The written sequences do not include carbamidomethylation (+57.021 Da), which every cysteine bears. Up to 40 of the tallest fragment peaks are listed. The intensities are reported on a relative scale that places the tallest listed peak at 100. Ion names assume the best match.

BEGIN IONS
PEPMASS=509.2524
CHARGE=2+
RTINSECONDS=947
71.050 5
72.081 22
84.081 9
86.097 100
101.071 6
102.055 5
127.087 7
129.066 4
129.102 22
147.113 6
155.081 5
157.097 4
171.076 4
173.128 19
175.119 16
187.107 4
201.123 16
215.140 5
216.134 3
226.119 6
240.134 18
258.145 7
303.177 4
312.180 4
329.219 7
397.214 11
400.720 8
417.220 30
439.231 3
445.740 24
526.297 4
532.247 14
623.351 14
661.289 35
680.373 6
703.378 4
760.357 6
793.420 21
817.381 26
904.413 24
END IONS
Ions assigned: 175.119 = y1, 303.177 = y2, 417.220 = y4, 532.247 = y5, 661.289 = y6, 760.357 = y7, 817.381 = y8, 904.413 = y9, 201.123 = b2, 258.145 = b3, 240.134 = b3-H2O, 173.128 = a2, 129.102 = int GV-CO, 157.097 = int GV, 72.081 = V immonium, 86.097 = L/I immonium, 101.071 = Q immonium, 102.055 = E immonium
Putative peptide: LSGVEDGGQR (99%)
PTMs: none | Elemental formula: C40H68N14O17 | Theoretical neutral mass: 1016.4887 Da | Precursor error: +1.5 ppm | Matched intensity: 69% | Order not shown by the fragments: none

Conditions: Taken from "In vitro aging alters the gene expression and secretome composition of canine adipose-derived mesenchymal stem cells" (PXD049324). Sample: Canis lupus familiaris. Sample details: strain: adipose-derived mesenchymal stem cells; material: secretome (conditioned culture medium); health: healthy donor; medium: serum-free DMEM low glucose, 48 h; extract: TCA/deoxycholate protein precipitation, trypsin digest. Digestion was done with trypsin. Mass spectrometer: Q Exactive Plus.